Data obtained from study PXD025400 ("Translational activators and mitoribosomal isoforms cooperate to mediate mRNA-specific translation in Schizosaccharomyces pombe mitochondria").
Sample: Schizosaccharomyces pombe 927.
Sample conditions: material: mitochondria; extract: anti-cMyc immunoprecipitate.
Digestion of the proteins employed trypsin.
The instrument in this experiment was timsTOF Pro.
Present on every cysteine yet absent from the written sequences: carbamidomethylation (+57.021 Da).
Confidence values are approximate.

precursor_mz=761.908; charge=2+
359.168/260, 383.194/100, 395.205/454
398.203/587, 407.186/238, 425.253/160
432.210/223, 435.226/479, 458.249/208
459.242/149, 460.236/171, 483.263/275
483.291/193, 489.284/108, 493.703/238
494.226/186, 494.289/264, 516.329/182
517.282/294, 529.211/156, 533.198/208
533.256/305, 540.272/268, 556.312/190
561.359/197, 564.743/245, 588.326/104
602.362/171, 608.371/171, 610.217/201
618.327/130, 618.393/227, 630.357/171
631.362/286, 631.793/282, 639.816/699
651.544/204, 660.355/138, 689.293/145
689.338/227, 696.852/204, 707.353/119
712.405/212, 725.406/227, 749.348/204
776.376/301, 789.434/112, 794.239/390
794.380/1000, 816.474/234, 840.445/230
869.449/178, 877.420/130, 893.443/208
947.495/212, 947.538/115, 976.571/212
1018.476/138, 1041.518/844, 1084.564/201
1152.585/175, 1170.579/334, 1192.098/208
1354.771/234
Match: LLQQFVSDFQAAR (90%)
Mods: none
Backbone bonds with an ion: 4 of 12
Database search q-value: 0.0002
From protein: Tryptophan--tRNA ligase, cytoplasmic (wrs1, Q09692)
Residues: 363-375
Measured neutral mass: 1521.801 Da
Stretches of unproven order: L1-Q4, D8-R13
Marked peaks:
359.168/260 = ?, 383.194/100 = ?, 395.205/454 = ?
398.203/587 = ?, 407.186/238 = ?, 425.253/160 = ?
432.210/223 = ?, 435.226/479 = ?, 458.249/208 = ?
459.242/149 = ?, 460.236/171 = ?, 483.263/275 = ?
483.291/193 = b4, 489.284/108 = ?, 493.703/238 = ?
494.226/186 = ?, 494.289/264 = ?, 516.329/182 = ?
517.282/294 = ?, 529.211/156 = ?, 533.198/208 = ?
533.256/305 = ?, 540.272/268 = ?, 556.312/190 = ?
561.359/197 = ?, 564.743/245 = ?, 588.326/104 = ?
602.362/171 = a5, 608.371/171 = ?, 610.217/201 = ?
618.327/130 = ?, 618.393/227 = ?, 630.357/171 = b5
631.362/286 = ?, 631.793/282 = ?, 639.816/699 = y11-H2O²⁺
651.544/204 = ?, 660.355/138 = ?, 689.293/145 = ?
689.338/227 = y6-H2O, 696.852/204 = y12-NH3²⁺, 707.353/119 = y6
712.405/212 = b6-NH3, 725.406/227 = ?, 749.348/204 = ?
776.376/301 = y7-H2O, 789.434/112 = ?, 794.239/390 = ?
794.380/1000 = y7, 816.474/234 = b7, 840.445/230 = ?
869.449/178 = ?, 877.420/130 = ?, 893.443/208 = y8
947.495/212 = ?, 947.538/115 = ?, 976.571/212 = ?
1018.476/138 = ?, 1041.518/844 = ?, 1084.564/201 = ?
1152.585/175 = ?, 1170.579/334 = ?, 1192.098/208 = ?
1354.771/234 = ?